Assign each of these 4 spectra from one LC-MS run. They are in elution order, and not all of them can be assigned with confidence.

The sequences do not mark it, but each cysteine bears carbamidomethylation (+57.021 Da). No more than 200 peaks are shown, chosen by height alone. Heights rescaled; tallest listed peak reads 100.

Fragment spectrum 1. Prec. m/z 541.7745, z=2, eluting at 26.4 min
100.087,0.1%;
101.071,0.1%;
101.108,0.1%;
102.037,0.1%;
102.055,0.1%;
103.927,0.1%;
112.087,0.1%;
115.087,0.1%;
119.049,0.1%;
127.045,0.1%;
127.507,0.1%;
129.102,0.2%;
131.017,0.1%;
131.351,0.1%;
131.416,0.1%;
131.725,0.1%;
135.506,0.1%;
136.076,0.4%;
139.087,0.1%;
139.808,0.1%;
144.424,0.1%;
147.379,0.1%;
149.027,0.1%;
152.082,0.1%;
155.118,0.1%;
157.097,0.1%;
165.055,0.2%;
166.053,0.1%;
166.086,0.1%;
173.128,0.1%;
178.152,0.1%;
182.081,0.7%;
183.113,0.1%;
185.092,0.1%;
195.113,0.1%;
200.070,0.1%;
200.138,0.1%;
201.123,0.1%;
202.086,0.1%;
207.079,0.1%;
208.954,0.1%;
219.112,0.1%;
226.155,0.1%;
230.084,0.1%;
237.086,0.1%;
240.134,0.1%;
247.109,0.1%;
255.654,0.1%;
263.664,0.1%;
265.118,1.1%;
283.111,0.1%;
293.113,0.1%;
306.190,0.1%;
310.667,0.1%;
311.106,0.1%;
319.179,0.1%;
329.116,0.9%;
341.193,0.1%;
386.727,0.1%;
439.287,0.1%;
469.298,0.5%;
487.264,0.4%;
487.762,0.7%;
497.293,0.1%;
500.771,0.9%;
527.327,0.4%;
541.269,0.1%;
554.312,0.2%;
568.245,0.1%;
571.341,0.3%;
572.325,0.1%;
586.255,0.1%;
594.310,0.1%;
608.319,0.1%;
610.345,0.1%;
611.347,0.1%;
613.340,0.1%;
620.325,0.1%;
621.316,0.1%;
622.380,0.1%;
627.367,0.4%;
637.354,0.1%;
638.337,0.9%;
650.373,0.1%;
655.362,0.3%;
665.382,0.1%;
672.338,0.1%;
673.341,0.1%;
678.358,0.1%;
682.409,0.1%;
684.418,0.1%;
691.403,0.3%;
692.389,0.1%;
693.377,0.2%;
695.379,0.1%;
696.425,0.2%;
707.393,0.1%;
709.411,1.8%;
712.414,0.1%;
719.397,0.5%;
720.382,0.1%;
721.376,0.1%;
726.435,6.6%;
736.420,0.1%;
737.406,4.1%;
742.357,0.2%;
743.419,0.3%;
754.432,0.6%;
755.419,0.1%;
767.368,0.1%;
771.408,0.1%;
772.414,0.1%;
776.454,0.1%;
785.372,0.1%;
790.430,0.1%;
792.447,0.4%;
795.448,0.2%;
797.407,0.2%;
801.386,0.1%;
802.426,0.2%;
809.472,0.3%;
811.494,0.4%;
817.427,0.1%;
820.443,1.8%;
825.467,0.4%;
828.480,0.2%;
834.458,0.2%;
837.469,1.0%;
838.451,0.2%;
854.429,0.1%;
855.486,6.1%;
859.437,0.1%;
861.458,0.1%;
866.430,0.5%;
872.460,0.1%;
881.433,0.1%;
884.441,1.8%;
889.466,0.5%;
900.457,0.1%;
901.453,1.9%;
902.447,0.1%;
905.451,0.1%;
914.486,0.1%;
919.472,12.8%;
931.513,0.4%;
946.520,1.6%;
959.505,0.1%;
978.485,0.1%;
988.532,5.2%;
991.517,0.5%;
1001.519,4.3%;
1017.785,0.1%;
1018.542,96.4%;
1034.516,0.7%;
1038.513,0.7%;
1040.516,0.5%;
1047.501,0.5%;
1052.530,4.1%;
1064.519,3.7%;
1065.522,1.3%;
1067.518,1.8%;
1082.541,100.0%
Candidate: SPRRGTVM[Oxidation]Y, 60%
Annotation: 112.087 is imm(R-NH3); 136.076 is imm(Y); 157.097 is a2; 182.081 is y1; 185.092 is b2; 265.118 is y2-CH4SO; 311.106 is y2-H2O; 319.179 is b6-H2O++; 329.116 is y2; 341.193 is b3; 469.298 is a4; 497.293 is b4; 554.312 is b5; 568.245 is y5-H2O; 586.255 is y5; 627.367 is a6; 637.354 is b6-H2O; 638.337 is b6-NH3; 655.362 is b6; 678.358 is y6-CH4SO; 726.435 is a7; 736.420 is b7-H2O; 737.406 is b7-NH3; 742.357 is y6; 754.432 is b7; 834.458 is y7-CH4SO; 837.469 is b8-CH4SO; 881.433 is y7-NH3; 884.441 is b8-NH3; 901.453 is b8; 931.513 is y8-CH4SO; 978.485 is y8-NH3; 1082.541 is parent

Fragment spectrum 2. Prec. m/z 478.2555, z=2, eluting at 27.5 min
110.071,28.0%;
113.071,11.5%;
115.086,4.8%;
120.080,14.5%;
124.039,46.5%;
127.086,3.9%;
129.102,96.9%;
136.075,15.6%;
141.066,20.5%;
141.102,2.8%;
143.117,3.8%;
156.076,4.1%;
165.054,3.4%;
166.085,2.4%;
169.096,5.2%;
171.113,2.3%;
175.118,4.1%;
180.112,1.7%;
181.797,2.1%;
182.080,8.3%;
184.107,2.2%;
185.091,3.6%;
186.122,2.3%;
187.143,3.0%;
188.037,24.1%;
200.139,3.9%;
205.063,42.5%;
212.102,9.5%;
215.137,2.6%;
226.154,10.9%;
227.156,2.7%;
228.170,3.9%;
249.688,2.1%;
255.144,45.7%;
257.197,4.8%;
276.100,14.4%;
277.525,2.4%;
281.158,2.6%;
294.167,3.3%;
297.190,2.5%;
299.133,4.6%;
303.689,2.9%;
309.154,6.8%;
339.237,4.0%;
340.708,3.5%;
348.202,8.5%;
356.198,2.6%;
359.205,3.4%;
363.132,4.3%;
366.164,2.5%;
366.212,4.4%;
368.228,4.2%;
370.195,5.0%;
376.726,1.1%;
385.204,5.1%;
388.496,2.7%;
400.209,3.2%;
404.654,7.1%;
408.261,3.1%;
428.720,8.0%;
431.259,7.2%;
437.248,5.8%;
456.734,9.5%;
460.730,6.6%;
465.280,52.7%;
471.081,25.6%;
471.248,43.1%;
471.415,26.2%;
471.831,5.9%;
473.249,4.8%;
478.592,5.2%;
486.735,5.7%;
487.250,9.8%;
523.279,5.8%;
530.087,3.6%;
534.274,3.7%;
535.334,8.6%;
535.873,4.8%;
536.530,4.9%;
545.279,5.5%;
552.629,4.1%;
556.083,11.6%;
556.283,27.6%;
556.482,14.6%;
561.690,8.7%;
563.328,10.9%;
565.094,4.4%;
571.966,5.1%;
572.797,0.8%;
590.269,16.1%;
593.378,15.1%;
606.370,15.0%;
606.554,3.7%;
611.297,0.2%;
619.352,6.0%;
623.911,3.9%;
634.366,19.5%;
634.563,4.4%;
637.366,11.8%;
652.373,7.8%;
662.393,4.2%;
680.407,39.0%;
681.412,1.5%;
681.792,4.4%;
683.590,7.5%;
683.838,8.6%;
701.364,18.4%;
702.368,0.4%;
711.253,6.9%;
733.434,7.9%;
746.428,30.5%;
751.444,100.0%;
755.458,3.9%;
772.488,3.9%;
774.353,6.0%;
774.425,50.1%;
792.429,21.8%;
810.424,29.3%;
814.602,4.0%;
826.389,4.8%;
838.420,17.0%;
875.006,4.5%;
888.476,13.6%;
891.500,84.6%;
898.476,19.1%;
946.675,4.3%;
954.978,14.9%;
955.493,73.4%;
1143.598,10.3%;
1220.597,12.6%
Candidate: GM[Oxidation]ASKPLHV, 99%
Annotation: 110.071 is imm(H); 141.066 is b2-CH4SO; 205.063 is b2; 212.102 is b3-CH4SO; 255.144 is y2; 276.100 is b3; 297.190 is y5++; 299.133 is b4-CH4SO; 339.237 is internal-KPL; 340.708 is y6++; 348.202 is internal-PLH; 363.132 is b4; 368.228 is y3; 465.280 is y4; 593.378 is y5; 637.366 is b7-CH4SO; 662.393 is y6-H2O; 680.407 is y6; 681.412 is y6 13C; 701.364 is b7; 702.368 is b7 13C; 733.434 is y7-H2O; 751.444 is y7; 774.425 is b8-CH4SO; 810.424 is a8; 838.420 is b8; 898.476 is y8; 955.493 is parent

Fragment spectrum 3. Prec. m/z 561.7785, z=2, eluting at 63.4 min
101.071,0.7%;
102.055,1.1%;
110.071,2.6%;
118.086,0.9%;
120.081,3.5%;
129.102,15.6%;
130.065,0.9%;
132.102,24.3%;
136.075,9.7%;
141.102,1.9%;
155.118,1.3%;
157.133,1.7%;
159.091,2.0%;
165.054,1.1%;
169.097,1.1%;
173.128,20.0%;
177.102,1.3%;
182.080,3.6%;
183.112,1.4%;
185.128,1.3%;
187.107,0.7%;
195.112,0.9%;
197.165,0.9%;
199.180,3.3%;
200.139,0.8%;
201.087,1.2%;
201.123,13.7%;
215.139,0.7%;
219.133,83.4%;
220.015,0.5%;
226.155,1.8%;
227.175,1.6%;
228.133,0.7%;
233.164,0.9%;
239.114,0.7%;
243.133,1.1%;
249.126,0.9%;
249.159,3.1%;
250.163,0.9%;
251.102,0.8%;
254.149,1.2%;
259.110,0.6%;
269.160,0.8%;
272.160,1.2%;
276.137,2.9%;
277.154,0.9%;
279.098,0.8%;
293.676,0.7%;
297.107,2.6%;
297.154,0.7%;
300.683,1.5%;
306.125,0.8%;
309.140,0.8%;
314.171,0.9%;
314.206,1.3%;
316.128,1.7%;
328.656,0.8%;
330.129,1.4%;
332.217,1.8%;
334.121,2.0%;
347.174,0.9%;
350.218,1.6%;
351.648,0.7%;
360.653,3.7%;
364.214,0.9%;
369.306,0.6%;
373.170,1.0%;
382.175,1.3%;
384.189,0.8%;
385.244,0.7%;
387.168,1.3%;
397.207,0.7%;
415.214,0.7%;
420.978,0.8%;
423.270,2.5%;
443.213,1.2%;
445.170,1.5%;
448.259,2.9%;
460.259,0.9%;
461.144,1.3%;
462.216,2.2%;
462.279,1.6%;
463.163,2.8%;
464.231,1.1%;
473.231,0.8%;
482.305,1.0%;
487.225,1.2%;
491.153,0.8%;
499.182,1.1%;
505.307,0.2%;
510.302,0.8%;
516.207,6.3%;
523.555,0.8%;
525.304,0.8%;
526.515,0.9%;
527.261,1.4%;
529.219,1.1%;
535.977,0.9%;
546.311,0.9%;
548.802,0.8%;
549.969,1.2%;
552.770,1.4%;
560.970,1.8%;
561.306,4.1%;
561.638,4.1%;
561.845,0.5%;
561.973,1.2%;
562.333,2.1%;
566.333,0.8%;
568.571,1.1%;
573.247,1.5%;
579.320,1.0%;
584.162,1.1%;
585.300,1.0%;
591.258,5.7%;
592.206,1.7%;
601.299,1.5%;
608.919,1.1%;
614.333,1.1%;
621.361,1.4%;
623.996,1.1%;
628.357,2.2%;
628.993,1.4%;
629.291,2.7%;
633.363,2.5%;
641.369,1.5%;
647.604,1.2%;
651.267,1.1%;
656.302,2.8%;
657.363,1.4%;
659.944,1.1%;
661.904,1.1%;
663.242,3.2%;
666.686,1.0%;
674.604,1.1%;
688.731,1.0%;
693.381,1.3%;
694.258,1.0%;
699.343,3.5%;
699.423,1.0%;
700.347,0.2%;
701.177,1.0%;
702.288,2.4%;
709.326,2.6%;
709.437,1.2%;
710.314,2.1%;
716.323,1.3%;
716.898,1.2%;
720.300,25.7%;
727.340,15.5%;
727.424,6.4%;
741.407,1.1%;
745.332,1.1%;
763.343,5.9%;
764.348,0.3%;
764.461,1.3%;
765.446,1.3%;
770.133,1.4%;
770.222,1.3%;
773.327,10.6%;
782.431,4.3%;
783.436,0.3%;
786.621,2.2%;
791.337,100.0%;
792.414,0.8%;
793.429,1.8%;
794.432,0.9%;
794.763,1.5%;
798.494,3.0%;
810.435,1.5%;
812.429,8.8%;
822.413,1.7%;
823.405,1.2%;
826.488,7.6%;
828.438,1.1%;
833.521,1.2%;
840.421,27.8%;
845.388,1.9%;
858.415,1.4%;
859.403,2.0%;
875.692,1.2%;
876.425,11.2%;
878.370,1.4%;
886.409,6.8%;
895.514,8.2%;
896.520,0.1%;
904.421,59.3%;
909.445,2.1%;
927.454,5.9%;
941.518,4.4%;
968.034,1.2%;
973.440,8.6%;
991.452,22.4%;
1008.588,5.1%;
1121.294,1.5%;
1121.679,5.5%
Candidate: KM[Oxidation]WEEAISL, 99%
Annotation: 102.055 is imm(E); 132.102 is y1; 157.133 is internal-AI-CO; 159.091 is imm(W); 185.128 is internal-AI; 201.087 is internal-EA; 201.123 is y2-H2O; 219.133 is y2; 254.149 is internal-AIS-H2O; 259.110 is b2-NH3; 272.160 is internal-AIS; 276.137 is b2; 306.125 is internal-M[Oxidation]W-CO; 314.171 is internal-EAI; 314.206 is y3-H2O; 316.128 is internal-WE; 330.129 is internal-EEA; 332.217 is y3; 334.121 is internal-M[Oxidation]W; 351.648 is b5-H2O++; 360.653 is b5++; 385.244 is y4-H2O; 387.168 is b6-H2O++; 443.213 is internal-EEAI; 445.170 is internal-WEE; 462.216 is b3; 463.163 is internal-M[Oxidation]WE; 487.225 is b8-H2O++; 516.207 is internal-WEEA; 527.261 is b4-CH4SO; 552.770 is parent-H2O++; 573.247 is b4-H2O; 591.258 is b4; 592.206 is internal-M[Oxidation]WEE; 656.302 is b5-CH4SO; 702.288 is b5-H2O; 720.300 is b5; 727.340 is b6-CH4SO; 763.343 is a6; 764.348 is a6 13C; 773.327 is b6-H2O; 791.337 is b6; 840.421 is b7-CH4SO; 876.425 is a7; 886.409 is b7-H2O; 904.421 is b7; 927.454 is b8-CH4SO; 973.440 is b8-H2O; 991.452 is b8

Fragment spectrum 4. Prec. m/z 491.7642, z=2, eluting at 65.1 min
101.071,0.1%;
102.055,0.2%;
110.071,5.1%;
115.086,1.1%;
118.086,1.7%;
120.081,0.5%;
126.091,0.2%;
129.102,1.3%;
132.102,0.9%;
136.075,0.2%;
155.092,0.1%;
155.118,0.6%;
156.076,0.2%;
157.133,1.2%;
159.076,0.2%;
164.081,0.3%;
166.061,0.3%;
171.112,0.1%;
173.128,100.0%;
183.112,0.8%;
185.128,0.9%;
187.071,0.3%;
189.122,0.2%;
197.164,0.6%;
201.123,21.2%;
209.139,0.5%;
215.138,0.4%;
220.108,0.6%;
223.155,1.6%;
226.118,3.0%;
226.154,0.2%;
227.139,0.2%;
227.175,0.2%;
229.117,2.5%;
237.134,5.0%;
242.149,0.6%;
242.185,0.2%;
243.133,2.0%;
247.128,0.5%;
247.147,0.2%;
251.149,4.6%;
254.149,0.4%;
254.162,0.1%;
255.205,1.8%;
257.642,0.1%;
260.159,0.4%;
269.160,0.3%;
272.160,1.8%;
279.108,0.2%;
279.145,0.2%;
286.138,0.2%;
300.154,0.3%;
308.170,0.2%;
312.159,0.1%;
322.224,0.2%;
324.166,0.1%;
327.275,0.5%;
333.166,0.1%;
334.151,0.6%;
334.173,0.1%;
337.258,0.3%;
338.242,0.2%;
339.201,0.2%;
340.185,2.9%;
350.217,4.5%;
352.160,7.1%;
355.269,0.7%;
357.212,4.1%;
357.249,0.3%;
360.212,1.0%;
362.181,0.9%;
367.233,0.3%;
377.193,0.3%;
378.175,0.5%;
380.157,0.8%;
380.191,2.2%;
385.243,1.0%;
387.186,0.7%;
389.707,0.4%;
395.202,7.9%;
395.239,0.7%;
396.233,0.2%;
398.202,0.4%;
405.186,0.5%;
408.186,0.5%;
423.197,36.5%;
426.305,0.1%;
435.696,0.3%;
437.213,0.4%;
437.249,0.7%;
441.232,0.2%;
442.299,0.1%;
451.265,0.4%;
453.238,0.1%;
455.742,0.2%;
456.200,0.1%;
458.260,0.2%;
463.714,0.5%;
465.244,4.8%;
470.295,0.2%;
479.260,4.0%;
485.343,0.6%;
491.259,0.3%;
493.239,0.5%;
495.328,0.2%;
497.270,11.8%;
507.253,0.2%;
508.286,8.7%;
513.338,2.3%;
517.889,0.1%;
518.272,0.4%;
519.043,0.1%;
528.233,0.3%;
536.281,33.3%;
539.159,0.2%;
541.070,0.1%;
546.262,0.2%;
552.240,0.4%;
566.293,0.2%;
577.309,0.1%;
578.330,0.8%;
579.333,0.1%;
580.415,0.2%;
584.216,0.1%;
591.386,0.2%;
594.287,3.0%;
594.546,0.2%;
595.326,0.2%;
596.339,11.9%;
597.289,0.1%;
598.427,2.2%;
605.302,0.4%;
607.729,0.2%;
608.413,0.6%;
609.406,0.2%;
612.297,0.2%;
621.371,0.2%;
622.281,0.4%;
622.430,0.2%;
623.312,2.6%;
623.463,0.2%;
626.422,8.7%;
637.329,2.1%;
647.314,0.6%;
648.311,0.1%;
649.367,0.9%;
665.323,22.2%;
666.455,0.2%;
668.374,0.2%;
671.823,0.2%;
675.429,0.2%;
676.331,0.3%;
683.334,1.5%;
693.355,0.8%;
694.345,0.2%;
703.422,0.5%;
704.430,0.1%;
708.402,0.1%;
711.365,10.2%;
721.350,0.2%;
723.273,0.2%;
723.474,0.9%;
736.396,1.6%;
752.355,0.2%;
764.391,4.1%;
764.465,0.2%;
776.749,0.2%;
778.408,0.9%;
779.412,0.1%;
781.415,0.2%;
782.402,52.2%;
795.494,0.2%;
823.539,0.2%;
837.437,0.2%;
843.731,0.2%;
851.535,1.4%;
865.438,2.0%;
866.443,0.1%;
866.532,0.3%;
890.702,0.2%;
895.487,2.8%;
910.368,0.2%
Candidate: SLADVHIEV, 99%
Annotation: 102.055 is imm(E); 110.071 is imm(H); 118.086 is y1; 157.133 is internal-LA-CO; 159.076 is internal-AD-CO; 173.128 is a2; 183.112 is b2-H2O; 185.128 is internal-LA; 187.071 is internal-AD; 201.123 is b2; 209.139 is internal-VH-CO; 215.138 is internal-IE-CO; 223.155 is internal-HI-CO; 229.117 is y2-H2O; 237.134 is internal-VH; 243.133 is internal-IE; 247.128 is y2; 251.149 is internal-HI; 254.149 is b3-H2O; 272.160 is b3; 286.138 is internal-ADV; 300.154 is internal-LAD; 312.159 is b6++; 350.217 is internal-VHI; 352.160 is internal-DVH; 360.212 is y3; 362.181 is internal-HIE-H2O; 380.191 is internal-HIE; 387.186 is b4; 423.197 is internal-ADVH; 465.244 is internal-DVHI; 479.260 is y4-H2O; 497.270 is y4; 578.330 is y5-H2O; 579.333 is y5-H2O 13C; 596.339 is y5; 605.302 is b6-H2O; 623.312 is b6; 693.355 is y6-H2O; 708.402 is a7; 711.365 is y6; 736.396 is b7; 764.391 is y7-H2O; 782.402 is y7; 865.438 is b8; 866.443 is b8 13C; 895.487 is y8

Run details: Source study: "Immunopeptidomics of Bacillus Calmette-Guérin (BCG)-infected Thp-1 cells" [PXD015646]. The study looks for mycobacterial peptides presented by HLA molecules on THP-1 macrophages infected with BCG, to find new tuberculosis vaccine antigens. HLA class I (W6/32) peptides were eluted from infected cells under several conditions (live or heat-killed BCG, with or without IFN-gamma plus anti-IL10, harvested at 1 or 7 days). Each sample was split into two HPLC fraction pools. The analysis was done without digesting the sample with a protease. The mass spectrometer used for acquisition was Orbitrap Fusion Lumos.